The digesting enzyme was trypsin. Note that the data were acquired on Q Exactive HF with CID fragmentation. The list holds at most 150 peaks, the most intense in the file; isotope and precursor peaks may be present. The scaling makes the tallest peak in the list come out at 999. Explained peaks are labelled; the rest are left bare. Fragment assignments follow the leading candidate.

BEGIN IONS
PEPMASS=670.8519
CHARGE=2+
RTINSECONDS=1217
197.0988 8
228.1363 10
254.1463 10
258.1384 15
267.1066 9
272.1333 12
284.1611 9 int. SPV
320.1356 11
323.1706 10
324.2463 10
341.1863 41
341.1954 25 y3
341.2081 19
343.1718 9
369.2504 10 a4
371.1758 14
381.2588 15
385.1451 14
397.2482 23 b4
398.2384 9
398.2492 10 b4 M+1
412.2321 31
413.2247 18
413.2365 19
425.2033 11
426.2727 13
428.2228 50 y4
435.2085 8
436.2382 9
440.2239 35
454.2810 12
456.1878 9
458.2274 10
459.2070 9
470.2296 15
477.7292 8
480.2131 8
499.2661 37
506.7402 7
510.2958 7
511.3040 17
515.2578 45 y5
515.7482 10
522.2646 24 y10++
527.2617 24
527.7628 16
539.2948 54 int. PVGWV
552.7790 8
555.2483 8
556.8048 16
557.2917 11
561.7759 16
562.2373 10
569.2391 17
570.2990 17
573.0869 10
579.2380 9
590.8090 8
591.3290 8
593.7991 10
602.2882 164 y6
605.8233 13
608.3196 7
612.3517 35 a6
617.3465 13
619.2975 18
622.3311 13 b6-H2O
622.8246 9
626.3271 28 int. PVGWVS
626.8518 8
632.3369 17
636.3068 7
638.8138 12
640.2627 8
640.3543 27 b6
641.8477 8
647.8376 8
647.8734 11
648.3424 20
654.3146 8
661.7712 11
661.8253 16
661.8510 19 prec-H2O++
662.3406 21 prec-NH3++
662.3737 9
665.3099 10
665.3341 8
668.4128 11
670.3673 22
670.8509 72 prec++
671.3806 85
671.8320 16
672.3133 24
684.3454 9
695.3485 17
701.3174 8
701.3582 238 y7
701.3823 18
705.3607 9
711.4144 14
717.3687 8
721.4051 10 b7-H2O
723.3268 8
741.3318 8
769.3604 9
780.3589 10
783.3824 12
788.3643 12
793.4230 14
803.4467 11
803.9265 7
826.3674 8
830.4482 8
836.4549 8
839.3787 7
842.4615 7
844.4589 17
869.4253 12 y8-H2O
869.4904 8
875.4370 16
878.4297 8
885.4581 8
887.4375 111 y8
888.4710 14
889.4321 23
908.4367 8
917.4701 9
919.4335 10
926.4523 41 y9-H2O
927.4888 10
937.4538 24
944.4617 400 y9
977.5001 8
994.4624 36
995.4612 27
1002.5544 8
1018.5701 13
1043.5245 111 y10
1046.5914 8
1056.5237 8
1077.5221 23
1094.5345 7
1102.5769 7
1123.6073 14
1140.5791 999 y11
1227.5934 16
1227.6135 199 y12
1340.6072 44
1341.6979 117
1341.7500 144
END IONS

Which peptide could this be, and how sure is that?
  LSPVGWVSSSHGK: confident

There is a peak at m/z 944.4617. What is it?
At m/z 944.4617: y9, corresponding to the last 9 residues (GWVSSSHGK), charge 1+.

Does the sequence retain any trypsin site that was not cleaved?
There are none.

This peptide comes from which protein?
Cdc42 effector protein 1 (Cdc42ep1, Q91W92), residues 18 to 30.

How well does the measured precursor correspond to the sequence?
A theoretical m/z of 670.8515 puts the error at +0.6 ppm.